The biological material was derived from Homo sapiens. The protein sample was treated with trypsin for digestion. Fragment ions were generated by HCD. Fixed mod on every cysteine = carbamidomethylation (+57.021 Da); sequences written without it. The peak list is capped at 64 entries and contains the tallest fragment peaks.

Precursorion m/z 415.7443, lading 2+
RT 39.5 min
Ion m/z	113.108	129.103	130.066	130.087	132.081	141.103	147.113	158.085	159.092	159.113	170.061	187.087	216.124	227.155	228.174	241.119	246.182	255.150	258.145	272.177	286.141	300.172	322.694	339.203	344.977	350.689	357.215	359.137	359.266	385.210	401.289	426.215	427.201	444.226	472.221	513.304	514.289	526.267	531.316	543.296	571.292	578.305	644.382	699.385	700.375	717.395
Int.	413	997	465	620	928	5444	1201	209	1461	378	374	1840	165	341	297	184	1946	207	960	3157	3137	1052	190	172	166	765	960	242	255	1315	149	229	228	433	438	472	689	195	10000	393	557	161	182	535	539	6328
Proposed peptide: LWN[+0.9840]GLVK [99%]
PTMs: deamidation on N3
Intensity explained: 67%
Bonds covered: 5 of 6
Species: Homo sapiens
Peak identities:
  129.103 y1-18
  130.087 y1-17
  147.113 y1
  159.092 W immonium
  246.182 y2
  272.177 a2
  286.141 int. N[+0.9840]GL
  300.172 b2
  350.689 y6-17^2+
  359.137 int. WN[+0.9840]G
  359.266 y3
  385.210 int. N[+0.9840]GLV
  444.226 a4
  472.221 b4
  514.289 y5-17
  531.316 y5
  700.375 y6-17
  717.395 y6